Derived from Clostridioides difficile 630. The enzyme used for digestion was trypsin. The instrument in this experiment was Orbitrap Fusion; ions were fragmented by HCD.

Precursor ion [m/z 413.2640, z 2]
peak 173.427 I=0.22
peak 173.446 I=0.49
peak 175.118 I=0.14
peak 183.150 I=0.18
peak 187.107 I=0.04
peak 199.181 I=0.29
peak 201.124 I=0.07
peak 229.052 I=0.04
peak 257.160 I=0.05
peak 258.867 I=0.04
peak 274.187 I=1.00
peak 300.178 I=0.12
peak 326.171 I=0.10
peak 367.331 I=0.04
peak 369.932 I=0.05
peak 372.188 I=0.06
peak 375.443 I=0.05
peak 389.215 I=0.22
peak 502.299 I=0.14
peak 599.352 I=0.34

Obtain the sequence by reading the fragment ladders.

The precursor's neutral mass is 824.513 Da, given m/z 413.2640 and charge 2+.

y ions, from the C-terminus, starting at water plus a proton (19.018):
y1 175.118: +156.100 = R
y2 274.187: +99.069 = V
y3 389.215: +115.028 = D
y4 502.299: +113.084 = L/I
y5 599.352: +97.053 = P
Final y -> MH+: 226.17 = perhaps L/I + L/I

These steps get as far as [gap 226.17]PLDVR, leaving the gaps open. L is written for L/I.

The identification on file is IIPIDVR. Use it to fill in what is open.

II accounts for the 226.17 gap (calc. 226.168).
Calculated mass 824.512 Da; observed 824.513 Da.

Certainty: 99%
What each peak is: 175.118: y1 | 199.181: a2 | 257.160: y2-NH3 | 274.187: y2 | 300.178: y5^2 | 326.171: internal PID | 372.188: y3-NH3 | 389.215: y3 | 502.299: y4 | 599.352: y5